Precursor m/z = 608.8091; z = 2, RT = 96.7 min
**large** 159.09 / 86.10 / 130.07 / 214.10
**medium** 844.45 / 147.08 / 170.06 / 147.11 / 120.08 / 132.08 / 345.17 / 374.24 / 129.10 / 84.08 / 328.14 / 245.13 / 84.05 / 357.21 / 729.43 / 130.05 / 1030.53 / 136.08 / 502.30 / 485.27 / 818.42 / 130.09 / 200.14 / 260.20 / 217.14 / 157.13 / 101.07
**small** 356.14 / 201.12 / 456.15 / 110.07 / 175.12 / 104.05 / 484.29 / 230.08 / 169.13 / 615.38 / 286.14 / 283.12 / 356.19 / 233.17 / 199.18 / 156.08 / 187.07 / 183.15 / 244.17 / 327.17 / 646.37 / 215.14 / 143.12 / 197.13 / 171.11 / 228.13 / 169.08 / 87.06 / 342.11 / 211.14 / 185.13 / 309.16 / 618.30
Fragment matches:
W immonium	159.09
L/I immonium	86.10
y7	844.45
y1	147.11
a2	345.17
y3	374.24
y1-H2O	129.10
K-NH3 immonium	84.08
Q-NH3 immonium	84.05
y3-NH3	357.21
y6	729.43
y8	1030.53
y4	502.30
y4-NH3	485.27
y1-NH3	130.09
y2	260.20
Q immonium	101.07
y4-H2O	484.29
y5	615.38
int. NLQ	356.19
N immonium	87.06
Candidates, best first:
* WWDNLQNLK (very high)
Modified residues: none | Formula: C57H81N15O15 | Calculated mass: 1215.6037 Da | Precursor error: -0.0 ppm | Intensity explained: 48% | Taxon: Dicentrarchus labrax

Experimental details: Sample species: Dicentrarchus labrax. Recorded for this sample: material: liver; time: 85 days of feeding. The proteins had been digested by trypsin. Instrument of acquisition: Q Exactive.